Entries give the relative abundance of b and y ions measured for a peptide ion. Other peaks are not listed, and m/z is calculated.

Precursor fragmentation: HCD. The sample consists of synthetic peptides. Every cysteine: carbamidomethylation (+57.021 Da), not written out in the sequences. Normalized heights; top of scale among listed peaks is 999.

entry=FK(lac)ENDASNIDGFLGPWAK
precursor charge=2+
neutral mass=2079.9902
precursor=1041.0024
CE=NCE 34
| mass/charge | height | assignment |
| ----- | ----- | ----- |
| 147.113 | 301 | y1 |
| 218.150 | 347 | y2 |
| 348.192 | 636 | b2 |
| 404.229 | 81 | y3 |
| 477.234 | 270 | b3 |
| 501.282 | 594 | y4 |
| 546.254 | 68 | b9^2 |
| 558.303 | 999 | y5 |
| 671.388 | 368 | y6 |
| 706.304 | 87 | b5 |
| 818.456 | 97 | y7 |
| 875.477 | 564 | y8 |
| 990.504 | 455 | y9 |
| 1103.588 | 259 | y10 |
| 1217.631 | 189 | y11 |
| 1304.663 | 348 | y12 |
| 1375.700 | 153 | y13 |
| 1490.727 | 94 | y14 |
| 1604.770 | 178 | y15 |

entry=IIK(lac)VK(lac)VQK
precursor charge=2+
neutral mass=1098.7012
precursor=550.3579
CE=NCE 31
| mass/charge | height | assignment |
| ----- | ----- | ----- |
| 147.113 | 182 | y1 |
| 227.175 | 427 | b2 |
| 275.171 | 58 | y2 |
| 374.240 | 135 | y3 |
| 413.276 | 45 | b6^2 |
| 427.292 | 155 | b3 |
| 437.274 | 36 | y6^2 |
| 493.816 | 154 | y7^2 |
| 526.360 | 10 | b4 |
| 574.356 | 176 | y4 |
| 673.424 | 318 | y5 |
| 726.476 | 45 | b5 |
| 825.544 | 8 | b6 |
| 873.540 | 999 | y6 |
| 986.624 | 78 | y7 |

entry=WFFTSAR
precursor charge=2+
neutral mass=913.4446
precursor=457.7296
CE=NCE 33
| mass/charge | height | assignment |
| ----- | ----- | ----- |
| 175.119 | 393 | y1 |
| 246.156 | 130 | y2 |
| 333.188 | 72 | y3 |
| 334.155 | 44 | b2 |
| 434.236 | 339 | y4 |
| 581.304 | 999 | y5 |
| 728.373 | 723 | y6 |

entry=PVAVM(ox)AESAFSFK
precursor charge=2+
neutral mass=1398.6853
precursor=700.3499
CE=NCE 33
| mass/charge | height | assignment |
| ----- | ----- | ----- |
| 147.113 | 455 | y1 |
| 197.128 | 881 | b2 |
| 268.166 | 999 | b3 |
| 294.181 | 158 | y2 |
| 367.234 | 216 | b4 |
| 381.213 | 229 | y3 |
| 514.269 | 55 | b5 |
| 517.237 | 56 | y9^2 |
| 528.282 | 227 | y4 |
| 599.319 | 128 | y5 |
| 686.351 | 200 | y6 |
| 714.349 | 51 | b7 |
| 815.393 | 208 | y7 |
| 886.430 | 540 | y8 |
| 1033.466 | 413 | y9 |
| 1132.534 | 161 | y10 |
| 1203.571 | 438 | y11 |
| 1302.640 | 41 | y12 |

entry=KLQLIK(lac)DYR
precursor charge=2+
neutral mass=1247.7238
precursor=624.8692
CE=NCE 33
| mass/charge | height | assignment |
| ----- | ----- | ----- |
| 175.119 | 88 | y1 |
| 242.168 | 3 | b4^2 |
| 242.186 | 81 | b2 |
| 327.166 | 7 | y4^2 |
| 338.182 | 999 | y2 |
| 370.245 | 78 | b3 |
| 383.708 | 24 | y5^2 |
| 453.209 | 75 | y3 |
| 483.329 | 73 | b4 |
| 504.280 | 7 | y7^2 |
| 596.413 | 64 | b5 |
| 653.325 | 229 | y4 |
| 766.409 | 321 | y5 |
| 796.529 | 27 | b6 |
| 879.493 | 468 | y6 |
| 911.556 | 233 | b7 |
| 1007.552 | 729 | y7 |
| 1074.619 | 6 | b8 |
| 1120.636 | 521 | y8 |

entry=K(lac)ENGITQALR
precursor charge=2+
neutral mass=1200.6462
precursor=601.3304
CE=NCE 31
| mass/charge | height | assignment |
| ----- | ----- | ----- |
| 175.119 | 397 | y1 |
| 288.203 | 94 | y2 |
| 294.677 | 12 | y5^2 |
| 330.166 | 512 | b2 |
| 359.240 | 219 | y3 |
| 444.209 | 180 | b3 |
| 457.733 | 7 | b8^2 |
| 487.299 | 230 | y4 |
| 501.230 | 115 | b4 |
| 588.346 | 554 | y5 |
| 614.314 | 34 | b5 |
| 701.430 | 159 | y6 |
| 715.362 | 3 | b6 |
| 758.452 | 402 | y7 |
| 843.421 | 16 | b7 |
| 872.495 | 999 | y8 |
| 914.458 | 8 | b8 |
| 1001.537 | 308 | y9 |
| 1027.542 | 4 | b9 |

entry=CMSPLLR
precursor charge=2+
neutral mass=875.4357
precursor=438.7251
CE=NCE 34
| mass/charge | height | assignment |
| ----- | ----- | ----- |
| 175.119 | 999 | y1 |
| 249.674 | 62 | y4^2 |
| 288.203 | 231 | y2 |
| 292.078 | 64 | b2 |
| 379.110 | 68 | b3 |
| 401.287 | 104 | y3 |
| 498.340 | 487 | y4 |
| 585.372 | 838 | y5 |
| 716.412 | 197 | y6 |

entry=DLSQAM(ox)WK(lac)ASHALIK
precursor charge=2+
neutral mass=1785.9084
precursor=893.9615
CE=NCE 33
| mass/charge | height | assignment |
| ----- | ----- | ----- |
| 147.113 | 999 | y1 |
| 229.118 | 426 | b2 |
| 260.197 | 713 | y2 |
| 316.150 | 198 | b3 |
| 373.281 | 182 | y3 |
| 444.209 | 195 | b4 |
| 672.306 | 240 | b11^2 |
| 736.390 | 177 | y12^2 |
| 1414.642 | 570 | b12 |
| 1527.726 | 495 | b13 |
| 1640.810 | 204 | b14 |

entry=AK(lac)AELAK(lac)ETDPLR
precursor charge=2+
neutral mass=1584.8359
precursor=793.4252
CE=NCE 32
| mass/charge | height | assignment |
| ----- | ----- | ----- |
| 175.119 | 580 | y1 |
| 272.160 | 999 | b2 |
| 288.203 | 57 | y2 |
| 343.198 | 389 | b3 |
| 385.256 | 741 | y3 |
| 465.748 | 29 | y7^2 |
| 472.240 | 126 | b4 |
| 500.283 | 82 | y4 |
| 585.324 | 160 | b5 |
| 601.330 | 155 | y5 |
| 622.330 | 44 | y10^2 |
| 656.361 | 64 | b6 |
| 730.373 | 240 | y6 |
| 856.477 | 43 | b7 |
| 930.489 | 335 | y7 |
| 985.520 | 40 | b8 |
| 1001.526 | 491 | y8 |
| 1114.610 | 251 | y9 |
| 1243.653 | 281 | y10 |
| 1314.690 | 810 | y11 |